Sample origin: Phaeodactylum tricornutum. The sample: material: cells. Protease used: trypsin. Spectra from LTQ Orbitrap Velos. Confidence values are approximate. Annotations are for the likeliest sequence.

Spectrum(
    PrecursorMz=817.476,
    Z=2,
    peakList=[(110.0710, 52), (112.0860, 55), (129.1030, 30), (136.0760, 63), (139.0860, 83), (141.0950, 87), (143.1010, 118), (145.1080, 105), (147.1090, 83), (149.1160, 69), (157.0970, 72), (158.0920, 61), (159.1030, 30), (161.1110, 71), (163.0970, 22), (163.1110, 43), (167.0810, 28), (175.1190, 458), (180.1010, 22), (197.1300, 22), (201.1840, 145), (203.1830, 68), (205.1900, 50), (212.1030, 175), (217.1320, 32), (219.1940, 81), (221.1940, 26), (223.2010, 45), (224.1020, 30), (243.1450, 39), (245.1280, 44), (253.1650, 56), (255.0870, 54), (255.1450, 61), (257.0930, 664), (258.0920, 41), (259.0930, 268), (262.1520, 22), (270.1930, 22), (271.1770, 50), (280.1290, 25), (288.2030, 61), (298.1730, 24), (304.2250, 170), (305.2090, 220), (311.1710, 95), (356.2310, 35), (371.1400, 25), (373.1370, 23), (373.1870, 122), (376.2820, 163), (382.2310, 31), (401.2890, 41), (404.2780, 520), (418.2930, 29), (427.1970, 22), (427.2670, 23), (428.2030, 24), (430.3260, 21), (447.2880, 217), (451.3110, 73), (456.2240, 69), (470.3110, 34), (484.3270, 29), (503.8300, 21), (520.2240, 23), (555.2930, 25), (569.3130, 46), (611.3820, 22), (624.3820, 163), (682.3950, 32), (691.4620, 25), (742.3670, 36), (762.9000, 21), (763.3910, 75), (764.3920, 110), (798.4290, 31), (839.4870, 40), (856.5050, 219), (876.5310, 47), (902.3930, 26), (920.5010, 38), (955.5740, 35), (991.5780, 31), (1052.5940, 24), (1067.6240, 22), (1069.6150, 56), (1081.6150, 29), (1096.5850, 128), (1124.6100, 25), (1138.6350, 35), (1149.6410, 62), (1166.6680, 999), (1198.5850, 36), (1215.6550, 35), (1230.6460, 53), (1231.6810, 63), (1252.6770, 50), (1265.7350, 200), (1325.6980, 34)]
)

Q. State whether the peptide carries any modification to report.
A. Yes - an iTRAQ 8-plex tag on the N-terminus and oxidation on M8.

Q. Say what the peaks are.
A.
mz,ion
175.1190,y(1)
288.2030,y(2)
401.2890,y(3)
920.5010,y(7)
1230.6460,y(10)
404.2780,b(1)
158.0920,y(1)-NH3
270.1930,y(2)-H2O
271.1770,y(2)-NH3
484.3270,y(4)-CH4SO
856.5050,y(7)-CH4SO
955.5740,y(8)-CH4SO
1166.6680,y(10)-CH4SO
1069.6150,b(7)-NH3
1215.6550,b(8)-H2O
376.2820,a(1)
112.0860,immonium R-NH3

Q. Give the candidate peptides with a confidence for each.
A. (itraq8)-VPNVPFQM(ox)LLR (confidence 95%)

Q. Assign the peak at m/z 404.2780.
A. Identity of m/z 404.2780: b(1) - the first residue (V), charge 1+.

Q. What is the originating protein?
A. pyruvate carboxylase (PYC2, B7GA98), residues 721 to 731.

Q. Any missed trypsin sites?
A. Zero missed sites.